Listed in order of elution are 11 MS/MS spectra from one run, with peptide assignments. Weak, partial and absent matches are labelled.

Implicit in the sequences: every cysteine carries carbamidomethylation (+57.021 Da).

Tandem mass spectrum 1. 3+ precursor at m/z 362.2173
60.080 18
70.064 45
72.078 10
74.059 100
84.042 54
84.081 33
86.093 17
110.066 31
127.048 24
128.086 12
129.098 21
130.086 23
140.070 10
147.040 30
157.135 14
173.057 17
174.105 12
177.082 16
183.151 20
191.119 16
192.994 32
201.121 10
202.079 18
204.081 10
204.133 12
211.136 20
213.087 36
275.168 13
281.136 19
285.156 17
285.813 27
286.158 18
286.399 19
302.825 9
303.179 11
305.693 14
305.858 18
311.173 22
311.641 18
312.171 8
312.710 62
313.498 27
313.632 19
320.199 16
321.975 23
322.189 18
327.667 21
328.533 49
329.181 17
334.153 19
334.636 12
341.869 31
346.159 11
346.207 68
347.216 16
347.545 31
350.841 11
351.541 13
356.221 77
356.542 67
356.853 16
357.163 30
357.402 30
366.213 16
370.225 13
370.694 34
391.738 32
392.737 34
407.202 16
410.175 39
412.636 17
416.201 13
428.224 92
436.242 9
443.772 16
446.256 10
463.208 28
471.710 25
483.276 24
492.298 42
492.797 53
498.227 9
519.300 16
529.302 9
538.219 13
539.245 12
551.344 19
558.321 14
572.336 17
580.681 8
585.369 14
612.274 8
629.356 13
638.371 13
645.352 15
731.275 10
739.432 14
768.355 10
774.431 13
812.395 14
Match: TPIKDAIAAGK
Reliability: 99%
Precursor error: +1.2 ppm; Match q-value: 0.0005; Observed mass: 1083.630 Da
Fragment matches: 74.059 = y1^2; 204.133 = y2; 275.168 = y3; 346.207 = y4; 645.352 = y7; 443.772 = y9^2; 492.298 = y10^2; 328.533 = y10^3; 739.432 = b7; 370.225 = b7^2; 130.086 = y1-17; 329.181 = y4-17; 356.542 = p-17^3; 70.064 = immonium P; 84.081 = immonium K-17; 86.093 = immonium L/I

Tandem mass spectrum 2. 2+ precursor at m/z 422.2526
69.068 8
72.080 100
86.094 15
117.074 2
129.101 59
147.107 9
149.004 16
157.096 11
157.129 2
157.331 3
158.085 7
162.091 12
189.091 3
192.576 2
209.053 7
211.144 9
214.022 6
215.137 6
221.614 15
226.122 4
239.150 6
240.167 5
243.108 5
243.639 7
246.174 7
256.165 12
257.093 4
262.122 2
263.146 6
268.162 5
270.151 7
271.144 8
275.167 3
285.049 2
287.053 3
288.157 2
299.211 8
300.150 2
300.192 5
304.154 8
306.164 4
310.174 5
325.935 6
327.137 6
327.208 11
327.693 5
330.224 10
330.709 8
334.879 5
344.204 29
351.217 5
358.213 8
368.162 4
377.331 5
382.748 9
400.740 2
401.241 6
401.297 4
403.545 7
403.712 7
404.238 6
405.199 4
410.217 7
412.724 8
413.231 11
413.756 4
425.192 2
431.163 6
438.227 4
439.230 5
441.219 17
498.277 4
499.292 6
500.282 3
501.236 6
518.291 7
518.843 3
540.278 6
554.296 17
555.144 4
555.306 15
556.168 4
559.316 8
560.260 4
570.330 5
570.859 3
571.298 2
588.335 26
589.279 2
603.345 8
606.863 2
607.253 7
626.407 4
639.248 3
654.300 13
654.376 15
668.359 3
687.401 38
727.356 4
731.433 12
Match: GVVAEIQK
Reliability: 65%
Observed mass: 842.491 Da
Fragment matches: 275.167 = y2; 588.335 = y5; 687.401 = y6; 344.204 = y6^2; 157.096 = b2; 256.165 = b3; 327.208 = b4; 499.292 = y4-18; 570.330 = y5-18; 571.298 = y5-17; 438.227 = b5-18; 129.101 = a2; 72.080 = immonium V; 86.094 = immonium L/I

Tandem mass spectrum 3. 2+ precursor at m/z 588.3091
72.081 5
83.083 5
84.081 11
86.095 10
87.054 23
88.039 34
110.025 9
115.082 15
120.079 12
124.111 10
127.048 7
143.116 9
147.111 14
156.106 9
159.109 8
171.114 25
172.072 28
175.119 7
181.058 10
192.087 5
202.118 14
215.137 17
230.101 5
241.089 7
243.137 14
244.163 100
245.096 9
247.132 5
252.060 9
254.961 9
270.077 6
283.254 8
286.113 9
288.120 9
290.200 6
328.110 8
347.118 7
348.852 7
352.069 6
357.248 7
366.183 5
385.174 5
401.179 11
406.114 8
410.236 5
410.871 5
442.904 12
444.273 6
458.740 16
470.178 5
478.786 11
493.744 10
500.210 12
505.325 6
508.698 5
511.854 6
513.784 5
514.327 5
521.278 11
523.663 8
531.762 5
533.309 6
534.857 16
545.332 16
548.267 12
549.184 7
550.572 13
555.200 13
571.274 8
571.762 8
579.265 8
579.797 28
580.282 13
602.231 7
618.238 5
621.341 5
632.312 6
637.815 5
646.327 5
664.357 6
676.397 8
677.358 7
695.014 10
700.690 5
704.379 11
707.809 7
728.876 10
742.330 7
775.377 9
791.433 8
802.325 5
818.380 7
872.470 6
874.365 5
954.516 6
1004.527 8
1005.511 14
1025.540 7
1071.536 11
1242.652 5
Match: NGNVDTAFIPK
Reliability: 99%
Precursor error: +4.6 ppm; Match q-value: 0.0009; Observed mass: 1174.604 Da
Fragment matches: 147.111 = y1; 244.163 = y2; 357.248 = y3; 676.397 = y6; 791.433 = y7; 1004.527 = y9; 172.072 = b2; 286.113 = b3; 385.174 = b4; 500.210 = b5; 872.470 = y8-18; 802.325 = b8-17; 87.054 = a1; 579.797 = p-17^2; 72.081 = immonium V; 84.081 = immonium K-17; 86.095 = immonium L/I; 88.039 = immonium D; 120.079 = immonium F

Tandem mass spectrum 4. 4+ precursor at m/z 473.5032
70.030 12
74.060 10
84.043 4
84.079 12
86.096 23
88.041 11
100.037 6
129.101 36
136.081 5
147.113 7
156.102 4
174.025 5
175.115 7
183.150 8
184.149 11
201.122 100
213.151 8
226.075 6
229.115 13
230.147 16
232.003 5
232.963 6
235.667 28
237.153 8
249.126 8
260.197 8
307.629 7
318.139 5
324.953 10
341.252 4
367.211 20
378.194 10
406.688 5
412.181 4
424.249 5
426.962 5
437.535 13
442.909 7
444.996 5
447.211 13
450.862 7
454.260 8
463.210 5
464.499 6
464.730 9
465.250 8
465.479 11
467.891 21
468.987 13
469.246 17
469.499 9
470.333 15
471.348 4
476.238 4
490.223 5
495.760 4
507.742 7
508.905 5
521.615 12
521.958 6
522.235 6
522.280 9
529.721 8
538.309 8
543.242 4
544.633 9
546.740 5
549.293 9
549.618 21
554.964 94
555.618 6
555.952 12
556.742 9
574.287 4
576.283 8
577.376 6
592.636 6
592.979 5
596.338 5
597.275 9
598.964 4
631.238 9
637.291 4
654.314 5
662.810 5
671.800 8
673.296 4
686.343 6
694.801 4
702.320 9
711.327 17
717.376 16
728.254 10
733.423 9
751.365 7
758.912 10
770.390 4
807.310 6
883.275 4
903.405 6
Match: DLTKDENSKFENPILK
Reliability: 99%
Precursor error: +5.4 ppm; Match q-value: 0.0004; Observed mass: 1889.984 Da
Fragment matches: 147.113 = y1; 74.060 = y1^2; 260.197 = y2; 470.333 = y4; 235.667 = y4^2; 538.309 = y9^2; 717.376 = y12^2; 554.964 = y14^3; 229.115 = b2; 702.320 = b6; 903.405 = b8; 654.314 = b11^2; 711.327 = b12^2; 129.101 = y1-18; 507.742 = b9-17^2; 88.041 = a1; 201.122 = a2; 469.246 = p-17^4; 84.043 = immonium E-18; 84.079 = immonium K-17; 86.096 = immonium L/I; 469.499 = p-17^4 13C

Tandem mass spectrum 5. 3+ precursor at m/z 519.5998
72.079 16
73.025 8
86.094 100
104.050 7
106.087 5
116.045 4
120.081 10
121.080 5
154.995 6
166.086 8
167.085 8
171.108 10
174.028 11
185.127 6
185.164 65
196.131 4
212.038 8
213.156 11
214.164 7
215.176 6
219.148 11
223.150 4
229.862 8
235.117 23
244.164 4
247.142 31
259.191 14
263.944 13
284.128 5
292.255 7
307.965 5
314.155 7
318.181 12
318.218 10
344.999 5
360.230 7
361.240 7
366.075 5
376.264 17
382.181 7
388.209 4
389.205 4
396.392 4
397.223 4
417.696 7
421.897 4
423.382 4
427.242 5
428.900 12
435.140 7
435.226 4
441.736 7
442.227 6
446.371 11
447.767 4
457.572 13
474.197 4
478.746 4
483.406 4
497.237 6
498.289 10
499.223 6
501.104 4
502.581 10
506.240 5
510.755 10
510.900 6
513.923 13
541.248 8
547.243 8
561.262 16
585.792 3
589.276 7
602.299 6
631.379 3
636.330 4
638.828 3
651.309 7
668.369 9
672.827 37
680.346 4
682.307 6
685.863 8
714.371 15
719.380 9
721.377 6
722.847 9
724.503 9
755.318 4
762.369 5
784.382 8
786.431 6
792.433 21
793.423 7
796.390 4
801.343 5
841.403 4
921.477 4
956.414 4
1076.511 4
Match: LVPHIYCIGDANGK
Reliability: 85%
Precursor error: -2.6 ppm; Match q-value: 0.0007; Observed mass: 1555.778 Da
Fragment matches: 318.181 = y3; 561.262 = y6; 417.696 = y8^2; 499.223 = y9^2; 672.827 = y12^2; 213.156 = b2; 442.227 = b7^2; 547.243 = y10-17^2; 185.164 = a2; 513.923 = p-17^3; 784.382 = internal-PHIYCI; 72.079 = immonium V; 86.094 = immonium L/I

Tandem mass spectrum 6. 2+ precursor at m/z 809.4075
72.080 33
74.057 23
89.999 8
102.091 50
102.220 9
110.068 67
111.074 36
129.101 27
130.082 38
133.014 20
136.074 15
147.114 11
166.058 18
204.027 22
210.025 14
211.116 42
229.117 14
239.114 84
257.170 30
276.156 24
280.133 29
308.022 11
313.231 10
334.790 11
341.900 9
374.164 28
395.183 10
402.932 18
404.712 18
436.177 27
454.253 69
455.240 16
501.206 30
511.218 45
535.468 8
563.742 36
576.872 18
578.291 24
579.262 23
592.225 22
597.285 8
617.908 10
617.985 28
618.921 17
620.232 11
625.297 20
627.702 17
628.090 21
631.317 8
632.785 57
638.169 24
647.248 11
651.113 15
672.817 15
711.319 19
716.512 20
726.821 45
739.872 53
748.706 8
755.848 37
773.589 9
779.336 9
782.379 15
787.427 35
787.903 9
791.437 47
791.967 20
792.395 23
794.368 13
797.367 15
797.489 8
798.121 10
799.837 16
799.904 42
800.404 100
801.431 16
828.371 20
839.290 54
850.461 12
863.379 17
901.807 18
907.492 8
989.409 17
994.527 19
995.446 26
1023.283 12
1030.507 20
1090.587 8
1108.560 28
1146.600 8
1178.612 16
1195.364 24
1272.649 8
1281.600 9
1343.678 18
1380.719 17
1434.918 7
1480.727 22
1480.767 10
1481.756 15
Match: HTSNALALVNSYAEK
Reliability: 90%
Precursor error: -9.5 ppm; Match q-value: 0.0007; Observed mass: 1616.800 Da
Fragment matches: 147.114 = y1; 276.156 = y2; 597.285 = y5; 711.319 = y6; 994.527 = y9; 1480.767 = y14; 239.114 = b2; 511.218 = b5; 404.712 = b8^2; 907.492 = b9; 454.253 = b9^2; 1108.560 = b11; 129.101 = y1-18; 792.395 = y7-18; 1090.587 = y10-17; 211.116 = a2; 800.404 = p-18^2; 374.164 = internal-TSNA; 72.080 = immonium V; 136.074 = immonium Y

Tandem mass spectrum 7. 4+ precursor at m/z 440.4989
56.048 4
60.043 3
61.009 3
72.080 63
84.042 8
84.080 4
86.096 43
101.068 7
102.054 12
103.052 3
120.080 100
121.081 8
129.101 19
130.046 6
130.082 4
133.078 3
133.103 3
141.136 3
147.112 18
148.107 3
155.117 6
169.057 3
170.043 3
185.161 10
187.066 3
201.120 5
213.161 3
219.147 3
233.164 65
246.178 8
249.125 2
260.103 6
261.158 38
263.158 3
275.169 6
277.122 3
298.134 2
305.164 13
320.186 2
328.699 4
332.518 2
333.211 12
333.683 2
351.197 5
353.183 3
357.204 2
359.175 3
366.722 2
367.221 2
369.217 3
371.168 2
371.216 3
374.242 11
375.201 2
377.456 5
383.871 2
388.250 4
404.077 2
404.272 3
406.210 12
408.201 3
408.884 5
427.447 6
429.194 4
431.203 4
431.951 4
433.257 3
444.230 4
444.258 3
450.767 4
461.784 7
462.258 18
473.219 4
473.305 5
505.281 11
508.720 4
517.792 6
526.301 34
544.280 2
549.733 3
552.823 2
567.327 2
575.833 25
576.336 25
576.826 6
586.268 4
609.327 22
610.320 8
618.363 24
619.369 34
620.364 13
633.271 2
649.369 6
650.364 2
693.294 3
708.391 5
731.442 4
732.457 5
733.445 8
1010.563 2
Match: KIDAARPIGEVFESVK
Reliability: 90%
Precursor error: -0.6 ppm; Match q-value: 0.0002; Observed mass: 1757.966 Da
Fragment matches: 147.112 = y1; 246.178 = y2; 333.211 = y3; 462.258 = y4; 609.327 = y5; 305.164 = y5^2; 708.391 = y6; 461.784 = b9^2; 526.301 = b10^2; 351.197 = b10^3; 575.833 = b11^2; 649.369 = b12^2; 505.281 = b14^3; 129.101 = y1-18; 544.280 = y10-17^2; 517.792 = b10-17^2; 567.327 = b11-17^2; 72.080 = immonium V; 84.080 = immonium K-17; 86.096 = immonium L/I; 102.054 = immonium E; 120.080 = immonium F; 576.336 = b11^2 13C

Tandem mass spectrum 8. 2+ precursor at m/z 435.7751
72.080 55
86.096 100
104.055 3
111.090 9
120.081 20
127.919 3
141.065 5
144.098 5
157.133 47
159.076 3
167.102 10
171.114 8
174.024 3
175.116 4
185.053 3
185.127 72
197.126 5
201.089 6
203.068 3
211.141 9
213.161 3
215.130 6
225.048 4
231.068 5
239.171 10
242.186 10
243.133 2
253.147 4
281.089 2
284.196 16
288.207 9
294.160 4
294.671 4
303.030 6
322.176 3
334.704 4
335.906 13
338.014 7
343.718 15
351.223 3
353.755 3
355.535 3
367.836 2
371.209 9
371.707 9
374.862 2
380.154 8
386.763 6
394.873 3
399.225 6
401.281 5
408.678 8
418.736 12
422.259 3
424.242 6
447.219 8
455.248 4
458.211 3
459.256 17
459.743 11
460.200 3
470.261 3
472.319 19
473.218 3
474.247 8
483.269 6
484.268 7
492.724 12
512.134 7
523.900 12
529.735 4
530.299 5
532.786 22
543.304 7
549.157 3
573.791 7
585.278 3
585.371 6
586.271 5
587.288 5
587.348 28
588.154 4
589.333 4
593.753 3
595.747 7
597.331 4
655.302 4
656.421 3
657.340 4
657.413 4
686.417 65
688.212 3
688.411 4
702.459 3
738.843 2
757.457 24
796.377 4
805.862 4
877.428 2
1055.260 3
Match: LAVDAILR
Reliability: 99%
Precursor error: +2.5 ppm; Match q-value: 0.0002; Observed mass: 869.536 Da
Fragment matches: 175.116 = y1; 288.207 = y2; 401.281 = y3; 472.319 = y4; 587.348 = y5; 686.417 = y6; 343.718 = y6^2; 757.457 = y7; 185.127 = b2; 284.196 = b3; 399.225 = b4; 470.261 = b5; 334.704 = y6-18^2; 157.133 = a2; 171.114 = internal-AV; 72.080 = immonium V; 86.096 = immonium L/I

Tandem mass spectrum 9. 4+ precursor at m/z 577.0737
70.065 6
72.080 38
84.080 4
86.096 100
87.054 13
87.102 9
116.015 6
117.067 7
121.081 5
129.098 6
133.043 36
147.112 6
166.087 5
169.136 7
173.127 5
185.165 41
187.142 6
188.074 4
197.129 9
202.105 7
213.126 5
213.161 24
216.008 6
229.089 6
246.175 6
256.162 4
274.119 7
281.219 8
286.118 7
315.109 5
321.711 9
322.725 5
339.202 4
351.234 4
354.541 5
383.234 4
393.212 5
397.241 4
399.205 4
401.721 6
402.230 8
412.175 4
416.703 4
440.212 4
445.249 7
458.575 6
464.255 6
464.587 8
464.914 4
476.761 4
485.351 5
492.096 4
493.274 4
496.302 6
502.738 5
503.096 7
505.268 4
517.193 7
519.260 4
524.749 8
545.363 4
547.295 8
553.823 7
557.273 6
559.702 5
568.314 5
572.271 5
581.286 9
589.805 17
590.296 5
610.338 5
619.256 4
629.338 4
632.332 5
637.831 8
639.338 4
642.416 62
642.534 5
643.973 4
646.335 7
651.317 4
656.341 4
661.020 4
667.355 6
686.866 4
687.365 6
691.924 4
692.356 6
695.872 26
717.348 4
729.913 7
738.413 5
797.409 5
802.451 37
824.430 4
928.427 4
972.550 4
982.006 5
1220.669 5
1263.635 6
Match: VILGSVSNHVVNNGLCPVTVVK
Reliability: 90%
Precursor error: +1.4 ppm; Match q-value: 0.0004; Observed mass: 2304.266 Da
Fragment matches: 147.112 = y1; 246.175 = y2; 173.127 = y3^2; 545.363 = y5; 642.416 = y6; 321.711 = y6^2; 802.451 = y7; 401.721 = y7^2; 972.550 = y9; 213.161 = b2; 610.338 = b12^2; 667.355 = b13^2; 695.872 = b14^2; 393.212 = y7-17^2; 982.006 = y19-17^2; 445.249 = b9-18^2; 686.866 = b14-18^2; 687.365 = b14-17^2; 185.165 = a2; 197.129 = internal-PV; 274.119 = internal-LC; 397.241 = internal-PVTV; 70.065 = immonium P; 72.080 = immonium V; 84.080 = immonium K-17; 86.096 = immonium L/I; 87.054 = immonium N; 133.043 = immonium C(cam)

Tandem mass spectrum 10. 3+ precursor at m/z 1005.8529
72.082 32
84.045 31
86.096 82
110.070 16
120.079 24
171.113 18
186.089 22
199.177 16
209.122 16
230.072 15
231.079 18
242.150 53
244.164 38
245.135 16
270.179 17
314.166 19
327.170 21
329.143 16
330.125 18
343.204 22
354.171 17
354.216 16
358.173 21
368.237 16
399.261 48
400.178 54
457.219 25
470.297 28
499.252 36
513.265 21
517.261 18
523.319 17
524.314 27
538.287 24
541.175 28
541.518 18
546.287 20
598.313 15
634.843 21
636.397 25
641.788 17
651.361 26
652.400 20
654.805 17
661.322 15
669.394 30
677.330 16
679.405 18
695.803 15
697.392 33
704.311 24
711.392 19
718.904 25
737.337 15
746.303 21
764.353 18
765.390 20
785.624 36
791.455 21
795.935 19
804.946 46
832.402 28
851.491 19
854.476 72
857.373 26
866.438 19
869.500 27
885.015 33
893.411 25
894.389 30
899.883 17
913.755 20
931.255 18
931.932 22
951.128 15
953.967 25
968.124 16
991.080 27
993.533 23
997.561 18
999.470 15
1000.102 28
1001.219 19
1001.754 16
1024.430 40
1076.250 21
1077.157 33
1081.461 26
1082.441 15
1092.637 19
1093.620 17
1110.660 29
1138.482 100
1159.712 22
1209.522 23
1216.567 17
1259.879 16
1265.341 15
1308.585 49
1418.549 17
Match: ATILAAQSIQLGINDVVVAGGMESMSNTPK
Reliability: 99%
Precursor error: -1.6 ppm; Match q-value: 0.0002; Observed mass: 3014.537 Da
Fragment matches: 244.164 = y2; 546.287 = y5; 677.330 = y6; 764.353 = y7; 893.411 = y8; 1024.430 = y9; 1081.461 = y10; 1138.482 = y11; 1209.522 = y12; 1308.585 = y13; 654.805 = y13^2; 399.261 = b4; 470.297 = b5; 669.394 = b7; 869.500 = b9; 997.561 = b10; 1110.660 = b11; 523.319 = b6-18; 851.491 = b9-18; 1092.637 = b11-18; 1093.620 = b11-17; 186.089 = internal-AGG; 270.179 = internal-VVA; 329.143 = internal-NDV; 358.173 = internal-AAQS; 72.082 = immonium V; 84.045 = immonium E-18; 86.096 = immonium L/I

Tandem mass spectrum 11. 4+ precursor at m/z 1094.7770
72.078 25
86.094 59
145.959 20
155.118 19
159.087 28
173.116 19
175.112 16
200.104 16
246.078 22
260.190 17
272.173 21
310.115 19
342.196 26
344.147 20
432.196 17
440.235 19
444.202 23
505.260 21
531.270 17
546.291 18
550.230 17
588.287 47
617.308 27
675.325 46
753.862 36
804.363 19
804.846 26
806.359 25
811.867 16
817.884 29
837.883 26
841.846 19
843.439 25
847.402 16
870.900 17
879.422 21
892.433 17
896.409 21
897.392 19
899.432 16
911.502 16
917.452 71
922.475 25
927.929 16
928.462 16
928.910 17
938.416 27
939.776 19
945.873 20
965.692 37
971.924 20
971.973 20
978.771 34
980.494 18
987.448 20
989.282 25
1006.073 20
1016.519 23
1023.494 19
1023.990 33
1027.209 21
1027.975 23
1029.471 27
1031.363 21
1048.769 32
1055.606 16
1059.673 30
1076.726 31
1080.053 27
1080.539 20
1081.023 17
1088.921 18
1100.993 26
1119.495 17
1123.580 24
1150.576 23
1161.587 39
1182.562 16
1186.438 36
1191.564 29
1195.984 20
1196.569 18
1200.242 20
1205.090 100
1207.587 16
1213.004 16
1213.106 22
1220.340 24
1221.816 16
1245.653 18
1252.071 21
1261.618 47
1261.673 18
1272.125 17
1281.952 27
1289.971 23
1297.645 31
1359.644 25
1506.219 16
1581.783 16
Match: LIHSNDEEVLTDACWALSYLSDGTNDKIQAVIESGVCPR
Reliability: 90%
Precursor error: +1.2 ppm; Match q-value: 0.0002; Observed mass: 4375.079 Da
Fragment matches: 272.173 = y2; 432.196 = y3; 531.270 = y4; 588.287 = y5; 675.325 = y6; 804.363 = y7; 917.452 = y8; 1016.519 = y9; 843.439 = y15^2; 922.475 = y17^2; 1023.494 = y19^2; 1080.053 = y20^2; 1161.587 = y21^2; 1205.090 = y22^2; 1261.618 = y23^2; 938.416 = b8; 1150.576 = b10; 927.929 = b16^2; 1027.975 = b18^2; 1191.564 = b32^3; 899.432 = y8-18; 1196.569 = y22-17^2; 617.308 = b11-18^2; 1100.993 = b19-17^2; 72.078 = immonium V; 86.094 = immonium L/I; 1023.990 = y19^2 13C

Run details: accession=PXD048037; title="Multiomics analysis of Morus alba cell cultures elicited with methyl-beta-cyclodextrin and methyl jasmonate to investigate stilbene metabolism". Source organism: Morus alba. Experimental condition: material: suspension culture cells; extract: total protein, phenol extraction, tryptic digest; time: 72 h. Digestion enzyme: trypsin. MS instrument: 6550 iFunnel Q-TOF LC/MS | fragmentation: CID.